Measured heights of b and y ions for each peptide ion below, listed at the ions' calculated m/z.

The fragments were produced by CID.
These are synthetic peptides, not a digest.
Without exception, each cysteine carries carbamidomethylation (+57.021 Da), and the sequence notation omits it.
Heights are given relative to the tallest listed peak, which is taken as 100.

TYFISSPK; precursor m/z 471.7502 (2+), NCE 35
• 244.17 — 1 <y2>
• 265.12 — 30 <b2>
• 266.16 — 3 <y5 2+>
• 331.20 — 5 <y3>
• 339.69 — 2 <y6 2+>
• 412.19 — 9 <b3>
• 418.23 — 9 <y4>
• 525.27 — 3 <b4>
• 531.31 — 13 <y5>
• 612.30 — 2 <b5>
• 678.38 — 100 <y6>

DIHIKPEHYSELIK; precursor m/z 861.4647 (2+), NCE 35
• 260.20 — 1 <y2>
• 366.18 — 47 <b3>
• 373.28 — 2 <y3>
• 479.26 — 30 <b4>
• 502.32 — 1 <y4>
• 567.29 — 2 <b9 2+>
• 589.36 — 4 <y5>
• 607.36 — 8 <b5>
• 675.33 — 12 <b11 2+>
• 678.88 — 3 <y11 2+>
• 704.41 — 1 <b6>
• 731.87 — 50 <b12 2+>
• 747.41 — 33 <y12 2+>
• 752.42 — 5 <y6>
• 788.41 — 48 <b13 2+>
• 803.95 — 44 <y13 2+>
• 833.45 — 5 <b7>
• 889.48 — 6 <y7>
• 970.51 — 6 <b8>
• 1018.52 — 2 <y8>
• 1115.57 — 100 <y9>
• 1133.57 — 4 <b9>
• 1220.61 — 1 <b10>
• 1243.67 — 54 <y10>
• 1349.65 — 4 <b11>
• 1356.75 — 13 <y11>
• 1462.73 — 6 <b12>
• 1575.82 — 2 <b13>

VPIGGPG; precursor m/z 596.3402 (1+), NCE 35
• 173.09 — 9 <y2>
• 197.13 — 9 <b2>
• 230.11 — 7 <y3>
• 287.14 — 16 <y4>
• 310.21 — 25 <b3>
• 367.23 — 32 <b4>
• 400.22 — 13 <y5>
• 424.26 — 100 <b5>
• 497.27 — 77 <y6>
• 521.31 — 8 <b6>

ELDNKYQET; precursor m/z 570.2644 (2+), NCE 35
• 243.13 — 7 <b2>
• 249.11 — 11 <y2>
• 300.65 — 7 <b5 2+>
• 358.16 — 7 <b3>
• 377.17 — 21 <y3>
• 382.18 — 11 <b6 2+>
• 391.69 — 7 <y6 2+>
• 446.21 — 7 <b7 2+>
• 449.20 — 46 <y7 2+>
• 472.20 — 25 <b4>
• 505.74 — 54 <y8 2+>
• 510.74 — 61 <b8 2+>
• 540.23 — 100 <y4>
• 668.33 — 11 <y5>
• 763.36 — 7 <b6>
• 782.37 — 21 <y6>
• 891.42 — 25 <b7>
• 897.39 — 18 <y7>
• 1020.46 — 7 <b8>

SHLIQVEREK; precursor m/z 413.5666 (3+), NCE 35
• 147.11 — 2 <y1>
• 216.63 — 2 <y3 2+>
• 225.10 — 27 <b2>
• 226.14 — 5 <b4 2+>
• 276.16 — 2 <y2>
• 290.17 — 3 <b5 2+>
• 330.69 — 2 <y5 2+>
• 338.18 — 11 <b3>
• 394.72 — 7 <y6 2+>
• 404.22 — 6 <b7 2+>
• 432.26 — 3 <y3>
• 451.27 — 27 <b4>
• 482.27 — 3 <b8 2+>
• 507.80 — 100 <y8 2+>
• 546.79 — 13 <b9 2+>
• 561.30 — 12 <y4>
• 576.33 — 3 <y9 2+>
• 579.32 — 6 <b5>
• 660.37 — 10 <y5>
• 788.43 — 2 <y6>